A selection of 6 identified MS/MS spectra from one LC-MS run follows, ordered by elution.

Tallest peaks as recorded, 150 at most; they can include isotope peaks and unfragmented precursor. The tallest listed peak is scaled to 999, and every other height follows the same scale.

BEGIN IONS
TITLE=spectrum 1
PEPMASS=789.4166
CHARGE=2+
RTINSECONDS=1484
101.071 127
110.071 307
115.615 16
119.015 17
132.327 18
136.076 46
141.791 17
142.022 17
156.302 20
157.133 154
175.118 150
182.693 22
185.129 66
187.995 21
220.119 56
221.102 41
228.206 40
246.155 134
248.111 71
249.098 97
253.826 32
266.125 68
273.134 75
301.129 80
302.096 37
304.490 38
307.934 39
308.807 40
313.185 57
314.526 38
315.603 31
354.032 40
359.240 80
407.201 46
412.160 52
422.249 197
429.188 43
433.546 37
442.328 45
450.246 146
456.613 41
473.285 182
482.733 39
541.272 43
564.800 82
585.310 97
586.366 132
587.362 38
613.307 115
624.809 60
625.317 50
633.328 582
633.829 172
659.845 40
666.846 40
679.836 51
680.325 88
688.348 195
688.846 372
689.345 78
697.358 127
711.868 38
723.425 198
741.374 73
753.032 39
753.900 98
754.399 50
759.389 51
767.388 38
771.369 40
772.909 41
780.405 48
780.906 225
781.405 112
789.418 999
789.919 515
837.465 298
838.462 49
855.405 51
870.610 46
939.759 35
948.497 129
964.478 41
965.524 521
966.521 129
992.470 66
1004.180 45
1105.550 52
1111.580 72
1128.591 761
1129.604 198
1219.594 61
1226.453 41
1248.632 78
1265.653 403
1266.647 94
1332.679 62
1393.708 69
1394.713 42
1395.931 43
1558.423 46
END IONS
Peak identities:
101.071	immonium Q
110.071	immonium H
136.076	immonium Y
157.133	a2
175.118	y1
185.129	b2
246.155	y2
266.125	int. QH
273.134	int. HY-CO
301.129	int. HY
313.185	b3
359.240	y3
422.249	a4
429.188	int. QHY
450.246	b4
473.285	y4
564.800	y9++
585.310	a5
586.366	y5
613.307	b5
624.809	y10-NH3++
625.317	y10-NH3++ isotope
633.328	y10++
633.829	y10++ isotope
666.846	b11++
688.846	y11-NH3++
689.345	y11-NH3++ isotope
697.358	y11++
723.425	y6
741.374	b6
753.900	y12++
754.399	y12++ isotope
780.405	precursor-H2O++
780.906	precursor-NH3++
781.405	precursor-NH3++ isotope
789.418	precursor++
789.919	precursor++ isotope
837.465	y7
838.462	y7 isotope
855.405	b7
948.497	y8-NH3
964.478	a8
965.524	y8
966.521	y8 isotope
992.470	b8
1105.550	b9
1111.580	y9-NH3
1128.591	y9
1129.604	y9 isotope
1219.594	b10
1248.632	y10-NH3
1265.653	y10
1266.647	y10 isotope
1332.679	b11
1393.708	y11
1394.713	y11 isotope
Likeliest peptide: ALQHYQNHLNIAR
Assignment confidence: 99%
Next best: n/a
Elemental formula: C69H108N24O19 | Monoisotopic mass: 1576.8223 Da | Residues whose order the peaks leave open: none

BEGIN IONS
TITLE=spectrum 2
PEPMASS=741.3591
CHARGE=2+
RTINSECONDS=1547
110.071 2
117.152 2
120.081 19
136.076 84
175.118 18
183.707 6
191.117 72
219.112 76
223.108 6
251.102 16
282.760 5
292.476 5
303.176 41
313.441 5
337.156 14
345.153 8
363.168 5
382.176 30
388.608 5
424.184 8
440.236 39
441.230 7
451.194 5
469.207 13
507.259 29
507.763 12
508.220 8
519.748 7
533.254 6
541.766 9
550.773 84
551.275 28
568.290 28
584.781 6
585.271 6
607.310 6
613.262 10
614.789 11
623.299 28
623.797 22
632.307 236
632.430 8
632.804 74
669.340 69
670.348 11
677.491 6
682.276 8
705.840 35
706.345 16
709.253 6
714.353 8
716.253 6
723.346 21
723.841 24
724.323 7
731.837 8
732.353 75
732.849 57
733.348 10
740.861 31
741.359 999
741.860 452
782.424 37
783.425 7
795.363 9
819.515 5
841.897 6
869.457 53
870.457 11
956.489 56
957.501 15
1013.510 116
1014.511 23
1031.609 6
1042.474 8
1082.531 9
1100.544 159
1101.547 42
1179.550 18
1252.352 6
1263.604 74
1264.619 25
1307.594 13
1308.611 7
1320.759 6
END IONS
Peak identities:
110.071	immonium H
120.081	immonium F
136.076	immonium Y
175.118	y1
191.117	a2
219.112	b2
223.108	int. YS-CO
251.102	int. YS
303.176	y2
382.176	b3
440.236	y3
451.194	b4-H2O
469.207	b4
507.259	y9++
507.763	y9++ isotope
508.220	b5-H2O
541.766	y10-H2O++
550.773	y10++
551.275	y10++ isotope
568.290	y4
613.262	b6
623.299	y11-H2O++
623.797	y11-H2O++ isotope
632.307	y11++
632.804	y11++ isotope
669.340	y5
670.348	y5 isotope
682.276	b7-H2O
705.840	y12++
706.345	y12++ isotope
732.353	precursor-H2O++
732.849	precursor-H2O++ isotope
733.348	precursor-H2O++ 2nd isotope
741.359	precursor++
741.860	precursor++ isotope
782.424	y6
783.425	y6 isotope
795.363	b8-H2O
869.457	y7
870.457	y7 isotope
956.489	y8
957.501	y8 isotope
1013.510	y9
1014.511	y9 isotope
1042.474	b10
1082.531	y10-H2O
1100.544	y10
1101.547	y10 isotope
1179.550	b11
1263.604	y11
1307.594	b12
Likeliest peptide: AFYSGSSLTQHQR
Assignment confidence: 99%
Next best: n/a
Elemental formula: C64H96N20O21 | Monoisotopic mass: 1480.7059 Da | Residues whose order the peaks leave open: none

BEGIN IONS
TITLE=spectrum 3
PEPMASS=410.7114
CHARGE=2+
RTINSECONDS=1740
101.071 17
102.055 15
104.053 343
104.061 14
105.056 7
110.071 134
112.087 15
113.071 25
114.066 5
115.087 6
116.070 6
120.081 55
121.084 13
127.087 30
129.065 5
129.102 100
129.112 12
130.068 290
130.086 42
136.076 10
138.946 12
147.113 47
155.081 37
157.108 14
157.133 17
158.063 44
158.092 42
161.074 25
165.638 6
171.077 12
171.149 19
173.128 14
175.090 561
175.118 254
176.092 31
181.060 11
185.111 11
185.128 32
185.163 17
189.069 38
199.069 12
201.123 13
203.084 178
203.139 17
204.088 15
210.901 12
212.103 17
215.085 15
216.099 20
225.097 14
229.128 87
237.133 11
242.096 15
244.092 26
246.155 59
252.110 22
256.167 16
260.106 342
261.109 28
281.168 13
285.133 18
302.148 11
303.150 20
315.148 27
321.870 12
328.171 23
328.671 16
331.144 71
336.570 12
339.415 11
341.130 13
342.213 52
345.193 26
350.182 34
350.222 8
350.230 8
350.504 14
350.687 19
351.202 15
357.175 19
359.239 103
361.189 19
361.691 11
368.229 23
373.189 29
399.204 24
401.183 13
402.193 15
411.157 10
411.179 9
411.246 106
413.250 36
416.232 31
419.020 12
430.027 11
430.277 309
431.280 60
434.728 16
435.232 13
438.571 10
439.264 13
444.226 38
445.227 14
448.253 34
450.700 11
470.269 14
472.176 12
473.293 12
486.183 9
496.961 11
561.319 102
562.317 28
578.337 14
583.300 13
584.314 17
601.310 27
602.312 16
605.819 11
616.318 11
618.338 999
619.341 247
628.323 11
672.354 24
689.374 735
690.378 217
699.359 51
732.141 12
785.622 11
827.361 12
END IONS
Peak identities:
101.071	int. AG-CO
104.053	immonium M
105.056	immonium M isotope
112.087	immonium R-NH3
129.065	int. AG
129.112	immonium R
157.108	y1-H2O
157.133	int. AL-CO
158.092	y1-NH3
161.074	int. GM-CO
175.090	a2
175.118	y1
176.092	a2 isotope
185.128	int. AL
189.069	int. GM
203.084	b2
204.088	b2 isotope
229.128	y2-NH3
242.096	b3-H2O
246.155	y2
256.167	int. ALA
260.106	b3
261.109	b3 isotope
331.144	int. AGMA
342.213	y3-NH3
345.193	y7++
359.239	y3
373.189	int. GMAL
402.193	precursor-NH3++
413.250	y4-NH3
430.277	y4
431.280	y4 isotope
561.319	y5
562.317	y5 isotope
601.310	y6-NH3
602.312	y6-NH3 isotope
618.338	y6
619.341	y6 isotope
672.354	y7-NH3
689.374	y7
690.378	y7 isotope
Likeliest peptide: MAGMALAR
Assignment confidence: 99%
Next best: n/a
Elemental formula: C33H61N11O9S2 | Monoisotopic mass: 819.4095 Da | Residues whose order the peaks leave open: none

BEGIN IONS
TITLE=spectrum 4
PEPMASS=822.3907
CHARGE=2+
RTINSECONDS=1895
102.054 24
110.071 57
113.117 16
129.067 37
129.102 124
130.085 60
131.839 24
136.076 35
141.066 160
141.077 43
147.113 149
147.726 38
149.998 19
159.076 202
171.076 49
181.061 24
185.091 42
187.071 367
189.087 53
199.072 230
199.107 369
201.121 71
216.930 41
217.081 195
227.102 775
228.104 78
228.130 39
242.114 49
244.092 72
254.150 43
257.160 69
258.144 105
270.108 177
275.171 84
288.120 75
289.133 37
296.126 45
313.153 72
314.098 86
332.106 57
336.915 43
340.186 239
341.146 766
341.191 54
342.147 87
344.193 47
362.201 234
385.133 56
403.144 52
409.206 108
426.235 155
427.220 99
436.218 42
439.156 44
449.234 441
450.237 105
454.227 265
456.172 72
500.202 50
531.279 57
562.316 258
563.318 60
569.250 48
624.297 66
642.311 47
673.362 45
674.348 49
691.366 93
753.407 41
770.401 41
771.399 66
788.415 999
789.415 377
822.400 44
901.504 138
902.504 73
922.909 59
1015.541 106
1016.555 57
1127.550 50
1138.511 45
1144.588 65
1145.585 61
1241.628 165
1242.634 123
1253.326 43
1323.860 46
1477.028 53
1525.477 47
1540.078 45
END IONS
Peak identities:
102.054	immonium E
129.102	y1-H2O
130.085	y1-NH3
147.113	y1
159.076	a2
187.071	b2
189.087	int. DT-CO
199.072	int. DT-H2O
199.107	int. PE-CO
201.121	int. IS
217.081	int. DT
227.102	int. PE
228.104	int. PE isotope
244.092	int. EN
257.160	y2-H2O
258.144	y2-NH3
270.108	b3-H2O
275.171	y2
288.120	b3
314.098	int. DTD-H2O
332.106	int. DTD
340.186	int. LPE
341.146	int. PEN
341.191	int. LPE isotope
342.147	int. PEN isotope
344.193	y3-H2O
362.201	y3
385.133	b4-H2O
403.144	b4
427.220	int. PEIS
449.234	y4
450.237	y4 isotope
454.227	int. PENL
456.172	int. DPEN
500.202	b5
562.316	y5
563.318	y5 isotope
642.311	int. PEISSQ
673.362	y6-H2O
674.348	y6-NH3
691.366	y6
770.401	y7-H2O
771.399	y7-NH3
788.415	y7
789.415	y7 isotope
901.504	y8
902.504	y8 isotope
1015.541	y9
1127.550	y10-NH3
1144.588	y10
1145.585	y10 isotope
1241.628	y11
1242.634	y11 isotope
Likeliest peptide: ADTDPENLPEISSQK
Assignment confidence: 99%
Next best: n/a
Elemental formula: C68H110N18O29 | Monoisotopic mass: 1642.7686 Da | Residues whose order the peaks leave open: A1-D2

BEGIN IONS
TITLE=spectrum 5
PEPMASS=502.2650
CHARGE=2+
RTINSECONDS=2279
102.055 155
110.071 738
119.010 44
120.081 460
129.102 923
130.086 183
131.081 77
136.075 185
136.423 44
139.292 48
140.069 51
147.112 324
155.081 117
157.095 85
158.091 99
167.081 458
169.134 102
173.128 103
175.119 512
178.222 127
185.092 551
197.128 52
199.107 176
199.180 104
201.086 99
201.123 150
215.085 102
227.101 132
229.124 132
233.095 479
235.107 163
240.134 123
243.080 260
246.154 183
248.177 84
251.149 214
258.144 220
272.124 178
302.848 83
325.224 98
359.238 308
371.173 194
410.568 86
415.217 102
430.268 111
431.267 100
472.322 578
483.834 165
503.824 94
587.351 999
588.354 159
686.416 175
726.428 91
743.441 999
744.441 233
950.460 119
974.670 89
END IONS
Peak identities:
102.055	a1
158.091	y1-NH3
175.119	y1
233.095	a2
243.080	b2-H2O
246.154	y2
272.124	int. GVD
359.238	y3
472.322	y4
587.351	y5
588.354	y5 isotope
686.416	y6
743.441	y7
744.441	y7 isotope
Likeliest peptide: EMGVDIIAR
Assignment confidence: 99%
Next best: n/a
Elemental formula: C42H74N12O14S | Monoisotopic mass: 1002.5168 Da | Residues whose order the peaks leave open: E1-M2

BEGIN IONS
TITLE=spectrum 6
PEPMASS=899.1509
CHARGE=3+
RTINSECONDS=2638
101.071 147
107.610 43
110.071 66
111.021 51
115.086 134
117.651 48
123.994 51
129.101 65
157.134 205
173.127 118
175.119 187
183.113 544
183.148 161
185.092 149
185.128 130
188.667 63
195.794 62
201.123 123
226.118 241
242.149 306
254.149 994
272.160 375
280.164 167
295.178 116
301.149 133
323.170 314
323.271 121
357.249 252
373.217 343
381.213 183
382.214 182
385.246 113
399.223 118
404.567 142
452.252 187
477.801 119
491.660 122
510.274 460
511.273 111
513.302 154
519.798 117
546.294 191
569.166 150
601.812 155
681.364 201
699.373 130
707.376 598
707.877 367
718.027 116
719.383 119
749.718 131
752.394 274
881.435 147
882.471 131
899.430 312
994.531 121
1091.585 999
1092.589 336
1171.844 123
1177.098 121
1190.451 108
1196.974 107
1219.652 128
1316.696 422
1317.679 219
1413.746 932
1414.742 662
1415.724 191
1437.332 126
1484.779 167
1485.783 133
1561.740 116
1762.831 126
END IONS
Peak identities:
101.071	immonium Q
110.071	immonium H
157.134	int. AL-CO
173.127	a2
175.119	y1
183.113	b2-H2O
185.092	int. PS
185.128	int. AL
201.123	b2
226.118	int. QP
242.149	int. LQ
254.149	b3-H2O
272.160	b3
301.149	int. TAQ
323.170	int. PPQ
357.249	a4
373.217	y3
385.246	b4
399.223	int. PSLT
510.274	y4
511.273	y4 isotope
513.302	b5
546.294	y9++
601.812	y10-NH3++
707.376	y12++
707.877	y12++ isotope
752.394	y6
881.435	y7
994.531	y8
1091.585	y9
1092.589	y9 isotope
1219.652	y10
1316.696	y11
1413.746	y12
1414.742	y12 isotope
1484.779	y13
1485.783	y13 isotope
Likeliest peptide: LSALQPSLTAQTAPPQPLELEHPTR
Assignment confidence: 99%
Next best: n/a
Elemental formula: C119H195N33O38 | Monoisotopic mass: 2694.4341 Da | Residues whose order the peaks leave open: L1-S2, P6-T12, L20-E21, P23-T24

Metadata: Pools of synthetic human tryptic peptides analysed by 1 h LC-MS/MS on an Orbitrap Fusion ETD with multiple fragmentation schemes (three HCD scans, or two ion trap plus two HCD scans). Sample conditions: run type: standard. The fragments were produced by HCD. No biological sample was used; the peptides were synthesised.